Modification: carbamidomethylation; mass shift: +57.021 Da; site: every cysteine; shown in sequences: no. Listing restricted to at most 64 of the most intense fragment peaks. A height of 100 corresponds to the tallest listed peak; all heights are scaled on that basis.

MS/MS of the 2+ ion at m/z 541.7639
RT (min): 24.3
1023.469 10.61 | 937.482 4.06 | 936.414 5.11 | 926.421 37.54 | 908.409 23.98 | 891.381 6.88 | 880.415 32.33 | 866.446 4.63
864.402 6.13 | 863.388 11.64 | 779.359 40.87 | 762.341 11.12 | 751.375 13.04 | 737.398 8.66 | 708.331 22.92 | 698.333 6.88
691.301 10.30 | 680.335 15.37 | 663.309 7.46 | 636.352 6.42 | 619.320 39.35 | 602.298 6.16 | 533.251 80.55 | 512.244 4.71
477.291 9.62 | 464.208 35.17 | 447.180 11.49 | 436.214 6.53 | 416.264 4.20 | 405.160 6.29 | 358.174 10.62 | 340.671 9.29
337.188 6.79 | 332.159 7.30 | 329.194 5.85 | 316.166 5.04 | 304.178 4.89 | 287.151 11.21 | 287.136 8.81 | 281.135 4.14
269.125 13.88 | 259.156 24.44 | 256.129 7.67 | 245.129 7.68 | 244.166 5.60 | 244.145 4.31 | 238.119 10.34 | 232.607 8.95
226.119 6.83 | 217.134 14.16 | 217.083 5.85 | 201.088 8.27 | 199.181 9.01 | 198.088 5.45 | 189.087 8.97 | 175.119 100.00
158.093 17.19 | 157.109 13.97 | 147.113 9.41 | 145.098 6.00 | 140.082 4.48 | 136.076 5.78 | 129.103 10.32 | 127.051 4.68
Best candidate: RFCPFAER
Conf.: 0.99
Elemental formula: C48H71N15O12S | Error: +0.5 ppm | Source protein: Glutathione S-transferase omega-1 (GSTO1, P78417) | Residues: 30-37 | Protein's organism: Homo sapiens | Order not shown by the fragments: A6-E7
Labelled peaks: y1-H2O = 157.109, y1-NH3 = 158.093, y1 = 175.119, AE internal = 201.088, PF-CO internal = 217.134, PF internal = 245.129, b4^2+ = 281.135, y2-NH3 = 287.136, b2-NH3 = 287.151, b2 = 304.178, PFA internal = 316.166, y3-NH3 = 358.174, FCP internal = 405.160, a3 = 436.214, b3-NH3 = 447.180, b3 = 464.208, prec-NH3^2+ = 533.251, y5-NH3 = 602.298, y5 = 619.320, a5 = 680.335, b5-NH3 = 691.301, b5 = 708.331, b6-NH3 = 762.341, a7 = 880.415, b7-NH3 = 891.381, b7 = 908.409, y7 = 926.421

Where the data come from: Organism: Homo sapiens. Sample conditions: clinical group: histologically normal; time: adult; material: monocytes; extract: basic reversed-phase peptide fractionation; method: basic reversed-phase fractionation, LTQ Orbitrap Elite; fraction: 12. The experiment used HCD for fragmentation.